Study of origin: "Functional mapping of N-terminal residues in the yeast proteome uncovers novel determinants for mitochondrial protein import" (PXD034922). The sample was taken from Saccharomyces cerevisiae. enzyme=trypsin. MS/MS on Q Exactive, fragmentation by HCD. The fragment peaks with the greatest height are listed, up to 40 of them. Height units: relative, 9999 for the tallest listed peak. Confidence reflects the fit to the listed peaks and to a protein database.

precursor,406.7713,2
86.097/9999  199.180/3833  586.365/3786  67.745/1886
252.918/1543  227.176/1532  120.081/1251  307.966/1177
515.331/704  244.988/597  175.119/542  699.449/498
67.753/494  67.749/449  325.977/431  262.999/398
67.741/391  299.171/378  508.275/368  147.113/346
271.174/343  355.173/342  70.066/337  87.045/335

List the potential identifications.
{"LLANLIR": "good"}

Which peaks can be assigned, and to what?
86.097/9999 [Imm-L/I]  199.180/3833 [a2]  586.365/3786 [y5]  67.745/1886 [none]
252.918/1543 [none]  227.176/1532 [b2]  120.081/1251 [none]  307.966/1177 [none]
515.331/704 [y4]  244.988/597 [none]  175.119/542 [y1]  699.449/498 [y6]
67.753/494 [none]  67.749/449 [none]  325.977/431 [none]  262.999/398 [none]
67.741/391 [none]  299.171/378 [LAN internal]  508.275/368 [none]  147.113/346 [none]
271.174/343 [y2-NH3]  355.173/342 [none]  70.066/337 [none]  87.045/335 [none]

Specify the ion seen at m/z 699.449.
m/z 699.449 represents y6, namely the last 6 residues (LANLIR), charge 1+.